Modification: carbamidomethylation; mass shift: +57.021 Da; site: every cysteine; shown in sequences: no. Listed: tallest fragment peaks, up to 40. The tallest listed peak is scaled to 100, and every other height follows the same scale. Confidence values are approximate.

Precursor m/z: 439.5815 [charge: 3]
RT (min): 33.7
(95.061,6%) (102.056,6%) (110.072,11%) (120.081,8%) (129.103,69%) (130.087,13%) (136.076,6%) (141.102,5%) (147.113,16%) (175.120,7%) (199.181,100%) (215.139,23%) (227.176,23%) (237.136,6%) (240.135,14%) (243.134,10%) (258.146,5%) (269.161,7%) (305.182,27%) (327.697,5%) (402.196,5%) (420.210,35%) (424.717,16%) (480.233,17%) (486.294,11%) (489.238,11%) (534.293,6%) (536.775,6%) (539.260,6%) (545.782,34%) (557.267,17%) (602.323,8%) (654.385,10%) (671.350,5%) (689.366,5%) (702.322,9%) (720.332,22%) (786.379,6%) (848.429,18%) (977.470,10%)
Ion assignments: {"147.11": "y1", "305.18": "y3", "420.21": "y4", "557.27": "y5", "720.33": "y6", "848.43": "y7", "424.72": "y7 2+", "977.47": "y8", "489.24": "y8 2+", "545.78": "y9 2+", "602.32": "y10 2+", "227.18": "b2", "129.10": "y1-H2O", "130.09": "y1-NH3", "402.20": "y4-H2O", "539.26": "y5-H2O", "702.32": "y6-H2O", "480.23": "y8-H2O 2+", "536.78": "y9-H2O 2+", "199.18": "a2", "215.14": "int. LE-CO", "240.14": "int. EK-H2O", "243.13": "int. LE", "258.15": "int. EK", "534.29": "int. LEKY", "102.06": "imm(E)", "110.07": "imm(H)", "136.08": "imm(Y)"}
Candidate: LILEKYHDGTK (firm)
Modified residues: none
Chemical formula: C60H97N15O18
Theoretical neutral mass: 1315.7136 Da
Mass error: +6.9 ppm
Explained intensity: 87%
Bond coverage: 9 of 10
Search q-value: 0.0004
Protein's organism: Mus musculus

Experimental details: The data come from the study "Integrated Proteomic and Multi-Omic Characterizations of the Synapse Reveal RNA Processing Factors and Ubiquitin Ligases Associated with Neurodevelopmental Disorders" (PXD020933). Organisms in this study: Homo sapiens and Mus musculus. The study maps the composition of the excitatory synapse by proteomics of postsynaptic density (PSD) preparations from human iPSC-derived induced neurons and third-trimester fetal human cortex. It also maps the interactors of the neurodevelopmental disorder proteins CUL3 and DDX3X by immunoprecipitation from adult mouse cortex, with IgG as control. Conditions of this sample: material: cortex; genotype: wild type; treatment: immunoprecipitation with anti-CUL3; time: adult; extract: immunoprecipitate. The protease here was trypsin. Instrument: Q Exactive (fragmentation by HCD).